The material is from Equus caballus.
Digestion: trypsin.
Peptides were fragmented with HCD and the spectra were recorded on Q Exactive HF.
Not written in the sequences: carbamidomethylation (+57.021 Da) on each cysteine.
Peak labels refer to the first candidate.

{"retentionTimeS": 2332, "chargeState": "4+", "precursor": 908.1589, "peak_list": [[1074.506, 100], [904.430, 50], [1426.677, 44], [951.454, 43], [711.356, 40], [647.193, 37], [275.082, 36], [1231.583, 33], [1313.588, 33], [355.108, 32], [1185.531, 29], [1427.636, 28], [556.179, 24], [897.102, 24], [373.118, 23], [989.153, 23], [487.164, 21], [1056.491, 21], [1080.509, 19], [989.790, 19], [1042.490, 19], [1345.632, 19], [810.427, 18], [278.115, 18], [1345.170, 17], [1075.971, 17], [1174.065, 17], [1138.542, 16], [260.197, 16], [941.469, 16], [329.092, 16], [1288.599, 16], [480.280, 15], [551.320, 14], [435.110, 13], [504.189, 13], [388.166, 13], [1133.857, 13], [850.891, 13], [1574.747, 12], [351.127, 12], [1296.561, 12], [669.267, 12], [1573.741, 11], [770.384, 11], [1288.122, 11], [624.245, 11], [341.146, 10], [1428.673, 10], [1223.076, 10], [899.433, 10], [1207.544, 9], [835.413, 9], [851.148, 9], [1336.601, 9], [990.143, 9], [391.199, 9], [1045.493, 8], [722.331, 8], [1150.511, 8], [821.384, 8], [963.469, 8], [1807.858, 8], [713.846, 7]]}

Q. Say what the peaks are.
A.
mz,ion
260.197,y2
480.280,y4
551.320,y5
711.356,y6
810.427,y7
941.469,y8
1056.491,y9
1185.531,y10
1313.588,y11
1426.677,y12
713.846,y12^2
1573.741,y13
1807.858,y15
904.430,y15^2
1074.506,y18^2
1138.542,y19^2
1174.065,y20^2
1231.583,y21^2
821.384,y21^3
1288.122,y22^2
897.102,y23^3
951.454,y24^3
989.153,y25^3
1042.490,y26^3
1080.509,y27^3
1133.857,y28^3
1223.076,b20^2
1296.561,y11-NH3
373.118,b3-H2O
487.164,b4-H2O
647.193,b5-H2O
1150.511,b19-NH3^2
275.082,internal CN
278.115,internal YN
341.146,internal PNE
388.166,internal NCL
391.199,internal LYN
435.110,internal CNC
722.331,internal PNEPHF
1574.747,y13 M+1

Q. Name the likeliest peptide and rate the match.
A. ETCNCLYNIDAKPNEPHFIQEDMVCAGYLK - 99%

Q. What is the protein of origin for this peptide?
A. Serine protease 8 (PRSS8, F7BC37), residues 214 to 243.

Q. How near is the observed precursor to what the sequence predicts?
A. Calculated m/z: 908.1597; error: -0.8 ppm.

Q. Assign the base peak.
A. m/z 1074.506, ion y18^2, the last 18 residues (PNEPHFIQEDMVCAGYLK), charge 2+.